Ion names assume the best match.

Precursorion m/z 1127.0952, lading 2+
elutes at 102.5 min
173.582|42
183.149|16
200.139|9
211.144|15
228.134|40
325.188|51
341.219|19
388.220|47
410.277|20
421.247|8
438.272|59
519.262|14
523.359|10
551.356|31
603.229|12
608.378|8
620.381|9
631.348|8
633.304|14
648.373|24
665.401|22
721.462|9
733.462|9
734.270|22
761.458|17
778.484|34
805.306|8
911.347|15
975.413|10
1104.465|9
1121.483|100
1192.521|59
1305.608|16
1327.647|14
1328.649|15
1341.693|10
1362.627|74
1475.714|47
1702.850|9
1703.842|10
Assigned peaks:
- y4+, 388.220
- y5+, 519.262
- y6+, 633.304
- y8+, 911.347
- y10+, 1121.483
- y11+, 1192.521
- y12+, 1305.608
- y13+, 1362.627
- y14+, 1475.714
- y16+, 1702.850
- b2+, 228.134
- b3+, 341.219
- b4+, 438.272
- b5+, 551.356
- b6+, 665.401
- b7+, 778.484
- y10-NH3+, 1104.465
- b4-NH3+, 421.247
- b6-NH3+, 648.373
- b7-NH3+, 761.458
- a2+, 200.139
- a4+, 410.277
- a5+, 523.359
- LP-CO internal, 183.149
- LP internal, 211.144
- NLP internal, 325.188
- PLC[Methylthio]EN internal, 603.229
- PINIIG internal, 608.378
- PLC[Methylthio]ENM internal, 734.270
- y16+ iso1, 1703.842
Peptide: LNLPINIIGLAPLC[Methylthio]ENMPSGK, secure
Modified residues: methylthio (MMTS) blocking on C14 | Elemental formula: C99H169N25O28S3 | Error: +1.2 ppm | Explained intensity: 86% | Backbone bonds with an ion: 14 of 20 | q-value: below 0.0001 | Protein: Cytosol aminopeptidase (Lap3, Q9CPY7) | Residues: 322-342 | Protein's organism: Mus musculus

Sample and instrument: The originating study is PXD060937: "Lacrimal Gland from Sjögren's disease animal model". The biological source of the sample is Mus musculus. Recorded for this sample: material: lacrimal gland; strain: BALB/c; health: healthy control; time: 38 weeks of age; extract: urea lysate, S-Trap tryptic digest. Peptides were generated by digestion with trypsin. The instrument was Orbitrap Fusion ETD, and the fragmentation method was HCD.